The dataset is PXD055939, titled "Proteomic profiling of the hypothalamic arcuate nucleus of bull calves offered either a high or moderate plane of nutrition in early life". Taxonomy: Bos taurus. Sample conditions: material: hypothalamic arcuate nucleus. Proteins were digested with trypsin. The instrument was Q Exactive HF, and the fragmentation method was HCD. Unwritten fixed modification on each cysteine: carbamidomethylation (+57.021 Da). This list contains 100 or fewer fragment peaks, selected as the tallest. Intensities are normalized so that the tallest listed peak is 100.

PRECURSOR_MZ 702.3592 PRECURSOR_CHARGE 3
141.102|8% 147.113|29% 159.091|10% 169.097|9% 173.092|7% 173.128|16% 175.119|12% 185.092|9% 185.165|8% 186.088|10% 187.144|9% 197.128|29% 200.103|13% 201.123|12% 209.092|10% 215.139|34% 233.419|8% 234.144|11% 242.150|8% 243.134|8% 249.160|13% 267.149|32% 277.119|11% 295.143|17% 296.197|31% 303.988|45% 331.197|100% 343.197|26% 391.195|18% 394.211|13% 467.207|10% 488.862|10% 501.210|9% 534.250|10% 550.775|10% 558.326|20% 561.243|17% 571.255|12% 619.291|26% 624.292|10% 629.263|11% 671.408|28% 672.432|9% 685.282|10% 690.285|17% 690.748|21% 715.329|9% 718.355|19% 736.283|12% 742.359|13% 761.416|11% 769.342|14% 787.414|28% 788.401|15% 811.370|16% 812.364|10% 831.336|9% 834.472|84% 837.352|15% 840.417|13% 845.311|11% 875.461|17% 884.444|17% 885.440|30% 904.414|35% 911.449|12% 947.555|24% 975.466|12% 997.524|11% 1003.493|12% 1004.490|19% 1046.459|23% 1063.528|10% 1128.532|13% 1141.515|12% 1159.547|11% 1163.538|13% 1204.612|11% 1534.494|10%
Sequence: LTVPDDTAANCIYLNIPSK (near certain, 99%)
PTMs: only the fixed ones
Calculated monoisotopic mass: 2104.0511 Da
Mass error: +2.2 ppm
Intensity explained: 33%
Cleavages seen: 10 of 18
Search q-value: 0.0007
Species: Bos taurus
Measured neutral mass: 2104.056 Da
Assignments: 147.113 = y1 | 234.144 = y2 | 331.197 = y3 | 558.326 = y5 | 671.408 = y6 | 834.472 = y7 | 947.555 = y8 | 215.139 = b2 | 742.359 = b7 | 884.444 = b9 | 1204.612 = y10-17 | 197.128 = b2-18 | 296.197 = b3-18 | 187.144 = a2 | 391.195 = int. YLN